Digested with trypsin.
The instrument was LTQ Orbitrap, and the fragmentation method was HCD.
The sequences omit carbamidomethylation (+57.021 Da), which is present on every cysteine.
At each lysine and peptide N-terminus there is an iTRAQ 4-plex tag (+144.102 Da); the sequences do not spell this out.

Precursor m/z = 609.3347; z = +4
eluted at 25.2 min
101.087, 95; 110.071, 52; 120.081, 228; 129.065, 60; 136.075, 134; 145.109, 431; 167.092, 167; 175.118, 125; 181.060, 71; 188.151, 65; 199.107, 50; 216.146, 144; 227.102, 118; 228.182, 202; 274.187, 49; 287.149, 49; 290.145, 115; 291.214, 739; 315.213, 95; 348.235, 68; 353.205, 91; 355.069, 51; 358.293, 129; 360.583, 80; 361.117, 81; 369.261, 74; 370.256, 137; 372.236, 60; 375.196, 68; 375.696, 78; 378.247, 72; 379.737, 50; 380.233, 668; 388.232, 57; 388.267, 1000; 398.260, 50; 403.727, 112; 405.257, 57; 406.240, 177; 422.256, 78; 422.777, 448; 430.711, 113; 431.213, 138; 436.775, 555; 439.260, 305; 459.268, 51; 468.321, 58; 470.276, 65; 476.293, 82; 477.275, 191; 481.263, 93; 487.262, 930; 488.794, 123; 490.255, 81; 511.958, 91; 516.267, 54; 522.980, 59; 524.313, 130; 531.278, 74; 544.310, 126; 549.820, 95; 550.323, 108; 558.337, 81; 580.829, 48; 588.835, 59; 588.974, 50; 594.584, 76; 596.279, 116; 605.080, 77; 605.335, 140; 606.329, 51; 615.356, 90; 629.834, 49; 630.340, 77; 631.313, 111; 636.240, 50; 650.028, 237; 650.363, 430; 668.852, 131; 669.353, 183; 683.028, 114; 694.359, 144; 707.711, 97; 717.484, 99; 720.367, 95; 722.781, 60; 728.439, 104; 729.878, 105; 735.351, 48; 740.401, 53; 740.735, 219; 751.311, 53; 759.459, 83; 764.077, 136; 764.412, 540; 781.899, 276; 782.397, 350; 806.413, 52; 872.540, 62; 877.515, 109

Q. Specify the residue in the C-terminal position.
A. Residue: lysine (K).

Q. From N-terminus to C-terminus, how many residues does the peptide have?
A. 17 residues.

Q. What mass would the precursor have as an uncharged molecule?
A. Neutral mass: 2433.310 Da; formula: (m/z − 1.00728) × 4.

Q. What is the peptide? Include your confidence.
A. AVGDKLPECEAVCGKPK
Certainty: 0.99
Other candidates: n/a

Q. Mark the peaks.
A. {"291.21": "y1", "388.27": "y2", "717.48": "y4", "877.52": "y5", "439.26": "y5²⁺", "488.79": "y6²⁺", "524.31": "y7²⁺", "588.84": "y8²⁺", "668.85": "y9²⁺", "781.90": "y11²⁺", "650.03": "y13³⁺", "740.40": "y16³⁺", "216.15": "b1", "315.21": "b2", "372.24": "b3", "487.26": "b4", "759.46": "b5", "380.23": "b5²⁺", "872.54": "b6", "436.78": "b6²⁺", "549.82": "b8²⁺", "629.83": "b9²⁺", "694.36": "b10²⁺", "729.88": "b11²⁺", "683.03": "b15³⁺", "274.19": "y1-NH3", "370.26": "y2-H2O", "476.29": "b7-H2O²⁺", "188.15": "a1", "459.27": "a4", "605.08": "precursor-NH3⁴⁺", "199.11": "internal PE-CO", "227.10": "internal PE", "361.12": "internal CEA", "388.23": "internal DK", "490.26": "internal CGK", "558.34": "internal GDKL", "145.11": "whole tag", "550.32": "b8²⁺ isotope", "605.34": "precursor-NH3⁴⁺ isotope", "650.36": "y13³⁺ isotope", "669.35": "y9²⁺ isotope", "782.40": "y11²⁺ isotope"}

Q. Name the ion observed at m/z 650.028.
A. Peak m/z 650.028 -> y13³⁺: the last 13 residues (KLPECEAVCGKPK), charge 3+.

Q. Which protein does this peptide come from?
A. Haptoglobin (HP, P00738), residues 137 to 153; the same sequence is also encoded elsewhere (other genes: 1).